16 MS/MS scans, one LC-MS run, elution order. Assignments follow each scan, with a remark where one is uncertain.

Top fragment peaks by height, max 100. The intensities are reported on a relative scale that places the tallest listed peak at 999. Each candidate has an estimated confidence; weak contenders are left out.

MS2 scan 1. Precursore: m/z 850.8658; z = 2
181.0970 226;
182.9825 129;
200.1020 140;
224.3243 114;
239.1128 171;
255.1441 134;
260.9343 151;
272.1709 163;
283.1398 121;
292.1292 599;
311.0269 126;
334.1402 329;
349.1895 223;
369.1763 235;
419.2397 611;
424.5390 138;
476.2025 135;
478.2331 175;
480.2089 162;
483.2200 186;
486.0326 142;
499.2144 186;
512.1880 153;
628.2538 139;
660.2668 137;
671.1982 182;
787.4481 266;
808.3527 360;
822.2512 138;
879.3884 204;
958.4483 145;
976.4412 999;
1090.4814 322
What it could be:
1. STYQMNPANTDEAMK (confidence 99%)
Mods: none
Molecular formula: C69H109N19O27S2
Bonds covered: 7 of 14
Order not shown by the fragments: S1-Q4, N9-D11, A13-K15
Annotation: 283.1398 NPA internal, 334.1402 b3-H2O, 349.1895 y3, 478.2331 y4, 480.2089 b4, 499.2144 PANTD internal, 628.2538 PANTDE internal, 808.3527 y7, 879.3884 y8, 976.4412 y9, 1090.4814 y10

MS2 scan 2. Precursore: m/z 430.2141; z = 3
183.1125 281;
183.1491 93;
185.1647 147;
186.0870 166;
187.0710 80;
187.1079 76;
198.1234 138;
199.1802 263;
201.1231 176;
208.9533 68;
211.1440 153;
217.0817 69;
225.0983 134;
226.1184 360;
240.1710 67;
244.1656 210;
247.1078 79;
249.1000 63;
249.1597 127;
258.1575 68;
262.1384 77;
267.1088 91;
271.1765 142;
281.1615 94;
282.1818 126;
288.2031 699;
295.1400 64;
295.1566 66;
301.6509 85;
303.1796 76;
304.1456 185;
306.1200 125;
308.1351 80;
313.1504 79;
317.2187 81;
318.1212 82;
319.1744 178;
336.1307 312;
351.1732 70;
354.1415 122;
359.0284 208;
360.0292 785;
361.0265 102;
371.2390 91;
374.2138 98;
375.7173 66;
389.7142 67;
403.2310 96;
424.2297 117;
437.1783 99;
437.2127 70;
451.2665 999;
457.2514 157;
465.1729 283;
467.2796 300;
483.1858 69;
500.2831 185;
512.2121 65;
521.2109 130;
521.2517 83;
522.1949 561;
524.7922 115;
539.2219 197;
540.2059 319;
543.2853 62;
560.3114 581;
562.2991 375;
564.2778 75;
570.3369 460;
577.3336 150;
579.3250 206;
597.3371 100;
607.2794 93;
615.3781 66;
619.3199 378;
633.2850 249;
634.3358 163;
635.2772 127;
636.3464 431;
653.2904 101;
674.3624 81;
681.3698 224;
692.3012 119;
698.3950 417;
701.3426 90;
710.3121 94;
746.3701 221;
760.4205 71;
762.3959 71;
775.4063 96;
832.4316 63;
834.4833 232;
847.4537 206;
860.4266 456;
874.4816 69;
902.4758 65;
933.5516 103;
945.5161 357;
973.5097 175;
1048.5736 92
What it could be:
1. ESHEGIGQYIR (confidence 99%)
Mods: none
Molecular formula: C55H85N17O19
Bonds covered: 8 of 10
Order not shown by the fragments: E1-S2, I10-R11
Annotation: 217.0817 b2, 271.1765 y2-NH3, 288.2031 y2, 336.1307 b3-H2O, 354.1415 b3, 437.2127 HEGI internal, 451.2665 y3, 465.1729 b4-H2O, 483.1858 b4, 512.2121 a5, 522.1949 b5-H2O, 540.2059 b5, 562.2991 y4-NH3, 579.3250 y4, 619.3199 y5-NH3, 635.2772 b6-H2O, 636.3464 y5, 653.2904 b6, 692.3012 b7-H2O, 710.3121 b7

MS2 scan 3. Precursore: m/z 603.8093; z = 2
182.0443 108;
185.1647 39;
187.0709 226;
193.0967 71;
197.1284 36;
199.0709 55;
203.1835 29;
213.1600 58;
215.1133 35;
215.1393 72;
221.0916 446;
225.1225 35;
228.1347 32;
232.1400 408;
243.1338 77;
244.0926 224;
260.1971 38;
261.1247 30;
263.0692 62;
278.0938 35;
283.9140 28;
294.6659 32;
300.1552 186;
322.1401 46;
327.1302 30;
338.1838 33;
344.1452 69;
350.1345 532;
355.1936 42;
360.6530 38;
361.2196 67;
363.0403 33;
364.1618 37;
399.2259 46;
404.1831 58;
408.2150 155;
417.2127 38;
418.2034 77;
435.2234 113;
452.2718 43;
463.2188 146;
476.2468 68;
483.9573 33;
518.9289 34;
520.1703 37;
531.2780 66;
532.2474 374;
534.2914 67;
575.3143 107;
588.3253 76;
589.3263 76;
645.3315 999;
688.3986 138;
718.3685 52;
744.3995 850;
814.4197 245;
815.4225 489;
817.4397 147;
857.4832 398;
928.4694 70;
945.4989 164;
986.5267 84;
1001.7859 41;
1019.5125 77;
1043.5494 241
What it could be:
1. YGELVINADGR (confidence 99%)
Mods: none
Molecular formula: C52H83N15O18
Bonds covered: 8 of 10
Order not shown by the fragments: A8-D9, G10-R11
Annotation: 185.1647 LV-CO internal, 187.0709 GE internal, 193.0967 a2, 213.1600 LV internal, 215.1133 y2-NH3, 215.1393 EL-CO internal, 221.0916 b2, 225.1225 EL-H2O internal, 228.1347 IN internal, 232.1400 y2, 243.1338 EL internal, 244.0926 ADG internal, 300.1552 GEL internal, 322.1401 a3, 350.1345 b3, 399.2259 GELV internal, 418.2034 y4, 435.2234 a4, 463.2188 b4, 532.2474 y5, 645.3315 y6, 744.3995 y7, 857.4832 y8, 986.5267 y9, 1043.5494 y10
Further peaks fit a co-eluting peptide: DM[Oxidation]QELVDSVR [z=2] - 263.0692 b2, 361.2196 y3, 476.2468 y4, 520.1703 b4, 575.3143 y5, 688.3986 y6, 817.4397 y7, 945.4989 y8

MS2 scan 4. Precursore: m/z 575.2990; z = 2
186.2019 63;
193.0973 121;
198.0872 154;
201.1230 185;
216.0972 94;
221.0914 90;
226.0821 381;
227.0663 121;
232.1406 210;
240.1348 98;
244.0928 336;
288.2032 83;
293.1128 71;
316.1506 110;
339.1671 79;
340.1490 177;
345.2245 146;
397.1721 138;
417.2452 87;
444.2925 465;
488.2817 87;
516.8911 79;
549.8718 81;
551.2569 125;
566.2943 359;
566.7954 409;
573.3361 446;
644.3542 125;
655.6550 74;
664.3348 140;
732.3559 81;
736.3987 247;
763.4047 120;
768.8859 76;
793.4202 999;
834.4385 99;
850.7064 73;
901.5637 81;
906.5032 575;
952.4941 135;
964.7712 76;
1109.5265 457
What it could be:
1. QDLGYEVIGR (confidence 99%)
Mods: none
Molecular formula: C50H80N14O17
Bonds covered: 7 of 9
Order not shown by the fragments: Q1-D2, G9-R10
Annotation: 193.0973 GY-CO internal, 216.0972 a2, 221.0914 GY internal, 226.0821 b2-H2O, 227.0663 b2-NH3, 232.1406 y2, 244.0928 b2, 293.1128 YE internal, 339.1671 b3-H2O, 340.1490 b3-NH3, 345.2245 y3, 397.1721 b4-NH3, 444.2925 y4, 566.2943 precursor-H2O(2+), 566.7954 precursor-H2O(2+) isotope, 573.3361 y5, 736.3987 y6, 793.4202 y7, 906.5032 y8

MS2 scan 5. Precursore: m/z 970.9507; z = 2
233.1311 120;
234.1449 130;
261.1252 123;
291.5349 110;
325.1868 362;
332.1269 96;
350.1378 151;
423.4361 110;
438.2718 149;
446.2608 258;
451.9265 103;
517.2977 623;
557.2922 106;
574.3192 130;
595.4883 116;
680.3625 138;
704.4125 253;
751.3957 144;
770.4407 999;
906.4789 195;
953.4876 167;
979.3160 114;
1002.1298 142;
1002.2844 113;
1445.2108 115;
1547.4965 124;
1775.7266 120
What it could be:
1. TTM[Oxidation]LGQTYDYAYPSVSK (confidence 90%)
Mods: oxidation on M3
Molecular formula: C86H129N19O30S
Bonds covered: 5 of 16
Order not shown by the fragments: T1-M3, L4-Y10, P13-V15, S16-K17
Annotation: 234.1449 y2, 332.1269 b3-H2O, 350.1378 b3, 517.2977 y5, 680.3625 y6, 751.3957 y7

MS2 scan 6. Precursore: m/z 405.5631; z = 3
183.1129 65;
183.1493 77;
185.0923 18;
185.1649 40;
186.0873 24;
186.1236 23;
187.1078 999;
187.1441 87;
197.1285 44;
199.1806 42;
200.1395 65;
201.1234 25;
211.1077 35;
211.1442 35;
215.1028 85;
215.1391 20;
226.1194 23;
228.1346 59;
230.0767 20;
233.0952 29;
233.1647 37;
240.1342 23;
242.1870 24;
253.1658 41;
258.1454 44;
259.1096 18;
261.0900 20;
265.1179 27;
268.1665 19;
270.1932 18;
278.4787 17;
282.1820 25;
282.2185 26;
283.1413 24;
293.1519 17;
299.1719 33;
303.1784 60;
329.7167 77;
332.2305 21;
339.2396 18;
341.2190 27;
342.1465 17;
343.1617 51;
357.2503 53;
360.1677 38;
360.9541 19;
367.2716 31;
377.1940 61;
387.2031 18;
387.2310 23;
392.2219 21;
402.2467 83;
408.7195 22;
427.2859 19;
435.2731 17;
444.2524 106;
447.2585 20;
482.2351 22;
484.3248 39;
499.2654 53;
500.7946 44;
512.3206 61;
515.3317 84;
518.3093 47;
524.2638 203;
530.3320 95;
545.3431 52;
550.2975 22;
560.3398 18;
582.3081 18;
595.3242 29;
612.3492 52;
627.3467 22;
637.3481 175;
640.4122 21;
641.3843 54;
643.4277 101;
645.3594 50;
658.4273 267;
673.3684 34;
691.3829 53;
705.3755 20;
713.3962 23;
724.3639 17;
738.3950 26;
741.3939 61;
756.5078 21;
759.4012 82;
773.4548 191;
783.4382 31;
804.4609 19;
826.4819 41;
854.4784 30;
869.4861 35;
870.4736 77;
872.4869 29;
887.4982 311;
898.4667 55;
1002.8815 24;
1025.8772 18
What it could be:
1. DVINDLRLEK (confidence 99%)
Mods: none
Molecular formula: C52H91N15O18
Bonds covered: 5 of 9
Order not shown by the fragments: D1-V2, R7-K10
Annotation: 187.1078 a2, 200.1395 IN-CO internal, 215.1028 b2, 228.1346 IN internal, 230.0767 ND internal, 258.1454 y2-H2O, 270.1932 LR internal, 329.7167 y5(2+), 343.1617 IND internal, 387.2310 y6(2+), 444.2524 y7(2+), 499.2654 NDLR internal, 500.7946 y8(2+), 512.3206 LRLE internal, 545.3431 y4, 640.4122 y5-H2O, 658.4273 y5, 773.4548 y6, 869.4861 y7-H2O, 870.4736 y7-NH3, 887.4982 y7
Further peaks fit a co-eluting peptide: LINAIMLDGKK [z=3] - 332.2305 y3, 341.2190 b3, 447.2585 y4, 560.3398 y5, 691.3829 y6

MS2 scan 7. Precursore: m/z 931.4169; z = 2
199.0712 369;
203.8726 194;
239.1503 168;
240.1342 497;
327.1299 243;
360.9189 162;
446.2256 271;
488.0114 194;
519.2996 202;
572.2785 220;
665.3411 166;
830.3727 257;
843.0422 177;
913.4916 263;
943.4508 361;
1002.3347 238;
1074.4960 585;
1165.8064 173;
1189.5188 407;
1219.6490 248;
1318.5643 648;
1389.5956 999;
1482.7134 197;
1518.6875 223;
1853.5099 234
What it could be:
1. DTQKAEDMLEEYAYR (confidence 99%)
Mods: none
Molecular formula: C79H120N20O30S
Bonds covered: 7 of 14
Order not shown by the fragments: D1-K4, Y12-R15
Annotation: 199.0712 b2-H2O, 327.1299 b3-H2O, 572.2785 y4, 830.3727 y6, 943.4508 y7, 1074.4960 y8, 1189.5188 y9, 1318.5643 y10, 1389.5956 y11

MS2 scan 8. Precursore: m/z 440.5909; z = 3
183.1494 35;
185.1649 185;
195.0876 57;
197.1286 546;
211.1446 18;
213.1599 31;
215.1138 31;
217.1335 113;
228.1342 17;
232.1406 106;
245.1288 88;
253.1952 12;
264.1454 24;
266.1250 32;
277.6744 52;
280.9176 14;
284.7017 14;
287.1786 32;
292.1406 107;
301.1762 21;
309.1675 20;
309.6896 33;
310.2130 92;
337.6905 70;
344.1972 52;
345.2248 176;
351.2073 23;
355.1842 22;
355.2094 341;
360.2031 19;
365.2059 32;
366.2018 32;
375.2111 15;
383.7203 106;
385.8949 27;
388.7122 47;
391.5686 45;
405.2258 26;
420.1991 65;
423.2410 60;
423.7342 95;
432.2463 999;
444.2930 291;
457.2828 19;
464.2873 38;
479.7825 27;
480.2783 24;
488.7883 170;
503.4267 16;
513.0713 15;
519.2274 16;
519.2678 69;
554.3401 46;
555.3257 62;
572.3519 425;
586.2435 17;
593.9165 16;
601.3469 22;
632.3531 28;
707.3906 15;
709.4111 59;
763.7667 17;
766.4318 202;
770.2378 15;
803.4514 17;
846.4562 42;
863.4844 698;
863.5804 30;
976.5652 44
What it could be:
1. FPVIPGHQVIGR (confidence 99%)
Mods: none
Molecular formula: C62H98N18O14
Bonds covered: 10 of 11
Order not shown by the fragments: G11-R12
Annotation: 183.1494 IP-CO internal, 185.1649 VI-CO internal, 195.0876 GH internal, 197.1286 PV internal, 211.1446 IP internal, 213.1599 VI internal, 215.1138 y2-NH3, 217.1335 a2, 228.1342 QV internal, 232.1406 y2, 245.1288 b2, 266.1250 HQ internal, 292.1406 PGH internal, 310.2130 PVI internal, 344.1972 b3, 345.2248 y3, 355.2094 y6(2+), 383.7203 y7(2+), 391.5686 y11(3+), 405.2258 IPGH internal, 420.1991 PGHQ internal, 423.7342 y8-NH3(2+), 432.2463 y8(2+), 444.2930 y4, 457.2828 b4, 464.2873 PVIPG internal, 480.2783 y9-NH3(2+), 488.7883 y9(2+), 519.2678 PGHQV internal, 555.3257 y5-NH3, 572.3519 y5, 601.3469 PVIPGH internal, 632.3531 PGHQVI internal, 709.4111 y6, 766.4318 y7, 846.4562 y8-NH3, 863.4844 y8, 976.5652 y9

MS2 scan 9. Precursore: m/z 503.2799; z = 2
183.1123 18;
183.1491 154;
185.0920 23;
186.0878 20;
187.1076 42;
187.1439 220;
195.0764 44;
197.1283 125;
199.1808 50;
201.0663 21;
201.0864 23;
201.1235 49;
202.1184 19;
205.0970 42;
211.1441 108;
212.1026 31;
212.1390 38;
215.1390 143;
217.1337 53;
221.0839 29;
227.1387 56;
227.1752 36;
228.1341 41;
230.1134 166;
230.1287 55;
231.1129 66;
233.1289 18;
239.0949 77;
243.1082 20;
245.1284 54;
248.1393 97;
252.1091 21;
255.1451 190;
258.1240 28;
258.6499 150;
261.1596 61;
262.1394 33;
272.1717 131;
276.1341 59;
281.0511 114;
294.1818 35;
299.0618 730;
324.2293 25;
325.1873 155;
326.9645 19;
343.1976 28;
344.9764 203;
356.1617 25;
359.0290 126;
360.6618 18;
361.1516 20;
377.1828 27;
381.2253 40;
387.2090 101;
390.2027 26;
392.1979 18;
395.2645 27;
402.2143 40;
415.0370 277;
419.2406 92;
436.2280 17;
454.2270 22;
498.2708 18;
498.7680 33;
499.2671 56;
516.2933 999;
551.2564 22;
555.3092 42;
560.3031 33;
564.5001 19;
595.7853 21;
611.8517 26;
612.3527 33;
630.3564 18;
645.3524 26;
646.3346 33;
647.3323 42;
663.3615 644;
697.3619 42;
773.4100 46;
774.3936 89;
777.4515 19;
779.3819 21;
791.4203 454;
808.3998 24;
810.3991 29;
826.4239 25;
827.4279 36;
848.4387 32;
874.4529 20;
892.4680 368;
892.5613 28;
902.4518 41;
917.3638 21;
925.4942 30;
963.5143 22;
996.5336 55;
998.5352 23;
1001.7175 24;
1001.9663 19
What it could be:
1. ITQFPFPR (confidence 99%)
Mods: none
Molecular formula: C49H72N12O11
Bonds covered: 6 of 7
Order not shown by the fragments: P7-R8
Annotation: 187.1439 a2, 197.1283 b2-H2O, 202.1184 TQ-CO internal, 212.1026 TQ-H2O internal, 215.1390 b2, 217.1337 FP-CO internal, 230.1134 TQ internal, 245.1284 FP internal, 248.1393 QF-CO internal, 255.1451 y2-NH3, 258.6499 y4(2+), 272.1717 y2, 276.1341 QF internal, 325.1873 b3-H2O, 343.1976 b3, 377.1828 TQF internal, 392.1979 FPF internal, 402.2143 y3-NH3, 419.2406 y3, 499.2671 y4-NH3, 516.2933 y4, 646.3346 y5-NH3, 663.3615 y5, 774.3936 y6-NH3, 791.4203 y6, 874.4529 y7-H2O, 892.4680 y7

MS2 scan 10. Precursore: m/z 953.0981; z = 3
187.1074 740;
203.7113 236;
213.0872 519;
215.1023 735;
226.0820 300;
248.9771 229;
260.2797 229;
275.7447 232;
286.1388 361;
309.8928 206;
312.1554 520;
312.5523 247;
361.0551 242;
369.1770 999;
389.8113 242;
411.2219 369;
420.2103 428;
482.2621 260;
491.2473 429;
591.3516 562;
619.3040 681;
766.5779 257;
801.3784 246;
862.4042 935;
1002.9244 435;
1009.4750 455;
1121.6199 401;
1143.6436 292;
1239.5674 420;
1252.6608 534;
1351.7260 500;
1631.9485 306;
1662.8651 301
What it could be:
1. DVATITDGPEEVNNYTEFGWGAASGEK (confidence 90%)
Mods: none
Molecular formula: C124H181N31O47
Bonds covered: 8 of 26
Order not shown by the fragments: D1-V2, T4-Y15, T16-E17, G19-W20, G21-A22, S24-K27
Annotation: 187.1074 a2, 215.1023 b2, 286.1388 b3, 369.1770 b4-H2O, 420.2103 y4, 482.2621 b5-H2O, 491.2473 y5, 619.3040 y7, 862.4042 y9, 1009.4750 y10, 1239.5674 y12
Further peaks fit a co-eluting peptide: NQPDVVMTTNITPSIFK [z=2] - 591.3516 y5, 1121.6199 y10, 1252.6608 y11, 1351.7260 y12

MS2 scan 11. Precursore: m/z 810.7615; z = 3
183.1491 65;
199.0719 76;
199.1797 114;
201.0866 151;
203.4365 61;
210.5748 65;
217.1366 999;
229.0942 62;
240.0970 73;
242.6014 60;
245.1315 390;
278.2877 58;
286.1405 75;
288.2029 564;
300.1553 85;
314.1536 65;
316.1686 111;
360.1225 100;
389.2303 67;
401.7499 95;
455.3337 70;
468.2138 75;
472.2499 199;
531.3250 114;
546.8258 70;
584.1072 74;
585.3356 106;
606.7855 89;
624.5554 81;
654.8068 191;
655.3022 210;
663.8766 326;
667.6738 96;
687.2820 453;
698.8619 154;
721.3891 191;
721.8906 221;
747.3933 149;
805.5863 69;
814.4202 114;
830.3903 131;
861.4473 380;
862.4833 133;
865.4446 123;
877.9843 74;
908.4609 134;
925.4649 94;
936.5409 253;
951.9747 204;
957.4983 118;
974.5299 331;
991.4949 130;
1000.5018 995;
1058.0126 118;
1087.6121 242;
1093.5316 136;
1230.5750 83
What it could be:
1. EALKADDSIASELLLNSEKDIR (confidence 90%)
Mods: none
Molecular formula: C103H176N28O39
Bonds covered: 9 of 21
Order not shown by the fragments: E1-A2, L3-S8, I9-E12, S17-E18, K19-D20, I21-R22
Annotation: 201.0866 b2, 288.2029 y2, 531.3250 y4, 606.7855 b12-H2O(2+), 747.3933 y6, 830.3903 b8, 861.4473 y7, 925.4649 b9-H2O, 957.4983 y8-NH3, 974.5299 y8, 1087.6121 y9, 1230.5750 b12

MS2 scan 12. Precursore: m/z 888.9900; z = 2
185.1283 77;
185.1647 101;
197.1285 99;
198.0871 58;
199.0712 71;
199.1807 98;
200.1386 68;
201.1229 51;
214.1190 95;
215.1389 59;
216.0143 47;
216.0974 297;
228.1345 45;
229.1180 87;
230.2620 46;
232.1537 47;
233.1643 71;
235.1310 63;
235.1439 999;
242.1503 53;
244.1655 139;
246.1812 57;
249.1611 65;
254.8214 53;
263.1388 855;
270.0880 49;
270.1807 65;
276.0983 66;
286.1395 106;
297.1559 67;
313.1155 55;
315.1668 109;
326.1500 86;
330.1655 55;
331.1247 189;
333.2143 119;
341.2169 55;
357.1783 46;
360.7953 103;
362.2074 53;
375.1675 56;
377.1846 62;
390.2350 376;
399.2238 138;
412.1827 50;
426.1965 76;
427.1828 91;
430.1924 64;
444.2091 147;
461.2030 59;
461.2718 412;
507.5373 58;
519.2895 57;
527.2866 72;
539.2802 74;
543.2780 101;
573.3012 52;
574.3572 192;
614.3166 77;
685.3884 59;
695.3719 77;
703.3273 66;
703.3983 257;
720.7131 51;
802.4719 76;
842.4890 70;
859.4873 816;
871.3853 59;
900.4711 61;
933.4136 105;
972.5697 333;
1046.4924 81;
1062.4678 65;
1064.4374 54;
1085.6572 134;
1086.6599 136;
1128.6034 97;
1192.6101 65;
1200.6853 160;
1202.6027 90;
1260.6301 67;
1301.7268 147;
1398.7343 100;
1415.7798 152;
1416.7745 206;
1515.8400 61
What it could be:
1. VYVNTDLIGVEIAGSVK (confidence 99%)
Mods: none
Molecular formula: C80H133N19O26
Bonds covered: 14 of 16
Order not shown by the fragments: V1-Y2, V16-K17
Annotation: 185.1283 IA internal, 198.0871 NT-H2O internal, 201.1229 DL-CO internal, 214.1190 VN internal, 216.0974 NT internal, 229.1180 DL internal, 235.1439 a2, 242.1503 IAG internal, 246.1812 y2, 263.1388 b2, 270.1807 IGV internal, 286.1395 GVE internal, 297.1559 VNT-H2O internal, 313.1155 NTD-H2O internal, 315.1668 VNT internal, 330.1655 TDL internal, 331.1247 NTD internal, 333.2143 y3, 362.2074 b3, 377.1846 YVN internal, 390.2350 y4, 399.2238 DLIG internal, 430.1924 VNTD internal, 444.2091 NTDL internal, 461.2718 y5, 574.3572 y6, 685.3884 y7-H2O, 703.3983 y7, 802.4719 y8, 859.4873 y9, 972.5697 y10, 1085.6572 y11, 1086.6599 y11 isotope, 1200.6853 y12, 1301.7268 y13, 1415.7798 y14, 1416.7745 y14 isotope

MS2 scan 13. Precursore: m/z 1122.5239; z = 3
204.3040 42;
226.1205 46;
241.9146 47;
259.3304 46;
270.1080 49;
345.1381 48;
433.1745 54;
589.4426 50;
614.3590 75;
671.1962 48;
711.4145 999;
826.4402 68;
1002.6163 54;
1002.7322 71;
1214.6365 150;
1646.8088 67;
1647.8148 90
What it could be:
1. SAGVDYLFAPSTEAM[Oxidation]YPDGYSTSIDPGPIATR (confidence 60%)
Annotation: 270.1080 PDG internal, 433.1745 YPDG internal, 614.3590 y6, 711.4145 y7, 826.4402 y8, 1214.6365 y12, 1646.8088 y16, 1647.8148 y16 isotope

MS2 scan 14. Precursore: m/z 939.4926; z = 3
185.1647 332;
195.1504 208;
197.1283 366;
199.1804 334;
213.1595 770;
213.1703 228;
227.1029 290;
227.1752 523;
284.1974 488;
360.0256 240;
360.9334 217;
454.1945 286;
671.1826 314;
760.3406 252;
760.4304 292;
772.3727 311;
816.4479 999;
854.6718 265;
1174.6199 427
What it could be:
1. VLAYPVMPGSETIGQVMQVGPEVTSVK (confidence 60%)
Annotation: 185.1647 a2, 195.1504 b2-H2O, 197.1283 PV internal, 213.1595 b2, 227.1029 PE internal, 284.1974 b3, 816.4479 y8, 1174.6199 y11

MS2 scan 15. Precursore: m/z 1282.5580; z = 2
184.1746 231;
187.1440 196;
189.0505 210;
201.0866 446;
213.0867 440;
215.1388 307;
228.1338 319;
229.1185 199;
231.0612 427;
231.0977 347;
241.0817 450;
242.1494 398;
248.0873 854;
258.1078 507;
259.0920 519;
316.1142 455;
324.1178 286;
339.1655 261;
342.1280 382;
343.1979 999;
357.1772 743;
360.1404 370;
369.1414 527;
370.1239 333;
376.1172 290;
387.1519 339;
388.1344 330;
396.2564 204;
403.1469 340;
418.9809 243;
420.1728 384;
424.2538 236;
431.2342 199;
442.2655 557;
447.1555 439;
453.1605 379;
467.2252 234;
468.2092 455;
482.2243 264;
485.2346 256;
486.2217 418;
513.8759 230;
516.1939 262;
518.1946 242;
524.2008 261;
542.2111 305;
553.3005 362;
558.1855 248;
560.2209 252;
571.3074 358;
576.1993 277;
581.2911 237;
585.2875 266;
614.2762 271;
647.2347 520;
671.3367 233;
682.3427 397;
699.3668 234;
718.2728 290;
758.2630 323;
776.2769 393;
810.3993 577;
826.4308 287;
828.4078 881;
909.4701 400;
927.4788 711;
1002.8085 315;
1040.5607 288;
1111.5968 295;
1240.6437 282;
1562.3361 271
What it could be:
1. TLQVEQEVLAEMDEAAEEETAND (confidence 99%)
Mods: none
Molecular formula: C104H166N26O47S
Bonds covered: 12 of 22
Order not shown by the fragments: T1-L2, M12-E19, T20-A21, N22-D23
Annotation: 187.1440 a2, 215.1388 b2, 231.0612 y2-NH3, 248.0873 y2, 316.1142 DEA internal, 339.1655 QVE-H2O internal, 342.1280 EET-H2O internal, 343.1979 b3, 357.1772 QVE internal, 360.1404 EET internal, 369.1414 EQE-H2O internal, 370.1239 EEE-H2O internal, 376.1172 EMD internal, 387.1519 EQE internal, 388.1344 EEE internal, 403.1469 y4-NH3, 420.1728 y4, 424.2538 b4-H2O, 442.2655 b4, 447.1555 AEMD internal, 485.2346 QVEQ internal, 486.2217 VEQE internal, 553.3005 b5-H2O, 571.3074 b5, 682.3427 b6-NH3, 699.3668 b6, 810.3993 b7-H2O, 828.4078 b7, 909.4701 b8-H2O, 927.4788 b8, 1040.5607 b9, 1111.5968 b10, 1240.6437 b11

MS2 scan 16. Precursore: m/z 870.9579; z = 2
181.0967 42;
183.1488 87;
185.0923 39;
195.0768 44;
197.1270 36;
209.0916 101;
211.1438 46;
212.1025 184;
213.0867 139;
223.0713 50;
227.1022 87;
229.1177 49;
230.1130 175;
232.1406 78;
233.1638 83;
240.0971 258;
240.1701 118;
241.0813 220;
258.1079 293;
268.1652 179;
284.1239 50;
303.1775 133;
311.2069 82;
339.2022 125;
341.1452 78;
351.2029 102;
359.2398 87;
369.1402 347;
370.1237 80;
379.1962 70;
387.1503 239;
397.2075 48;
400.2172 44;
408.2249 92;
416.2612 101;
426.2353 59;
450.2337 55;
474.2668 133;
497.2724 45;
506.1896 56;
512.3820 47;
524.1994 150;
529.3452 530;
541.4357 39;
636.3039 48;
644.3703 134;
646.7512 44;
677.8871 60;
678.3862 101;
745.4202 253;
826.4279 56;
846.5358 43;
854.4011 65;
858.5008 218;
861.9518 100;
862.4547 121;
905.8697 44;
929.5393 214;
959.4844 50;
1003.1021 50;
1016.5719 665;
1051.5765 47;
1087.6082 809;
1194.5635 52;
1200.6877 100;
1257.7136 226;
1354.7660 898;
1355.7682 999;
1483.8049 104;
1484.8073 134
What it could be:
1. QEEPGLASALTDLLAGR (confidence 99%)
Mods: none
Molecular formula: C74H125N21O27
Bonds covered: 14 of 16
Order not shown by the fragments: Q1-E2, G16-R17
Annotation: 209.0916 EP-H2O internal, 227.1022 EP internal, 229.1177 DL internal, 230.1130 a2, 232.1406 y2, 240.0971 b2-H2O, 241.0813 b2-NH3, 258.1079 b2, 268.1652 PGL internal, 284.1239 EPG internal, 303.1775 y3, 339.2022 PGLA internal, 369.1402 b3-H2O, 370.1237 b3-NH3, 387.1503 b3, 397.2075 EPGL internal, 416.2612 y4, 426.2353 PGLAS internal, 497.2724 PGLASA internal, 524.1994 b5-NH3, 529.3452 y5, 636.3039 b6-H2O, 644.3703 y6, 677.8871 y14(2+), 745.4202 y7, 858.5008 y8, 861.9518 precursor-H2O(2+), 862.4547 precursor-H2O(2+) isotope, 929.5393 y9, 1016.5719 y10, 1087.6082 y11, 1194.5635 b12-H2O, 1200.6877 y12, 1257.7136 y13, 1354.7660 y14, 1355.7682 y14 isotope, 1483.8049 y15, 1484.8073 y15 isotope

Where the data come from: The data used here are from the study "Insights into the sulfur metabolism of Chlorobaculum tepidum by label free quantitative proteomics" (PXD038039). The sample was sourced from Chlorobaculum tepidum TLS. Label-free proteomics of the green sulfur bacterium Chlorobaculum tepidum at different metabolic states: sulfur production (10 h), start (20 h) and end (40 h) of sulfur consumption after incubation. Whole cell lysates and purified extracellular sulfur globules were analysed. Lysis in S-TRAP buffer, TCEP/IAA, S-TRAP digestion, C18 desalting; nanoLC (C18, 45 min gradient for globules, 180 min for cells) on Orbitrap Fusion Lumos, DDA, HCD. Experimental condition: material: whole cell lysate; time: 40 hours post incubation. Enzymatic digestion was performed using trypsin. Ion dissociation was performed by HCD.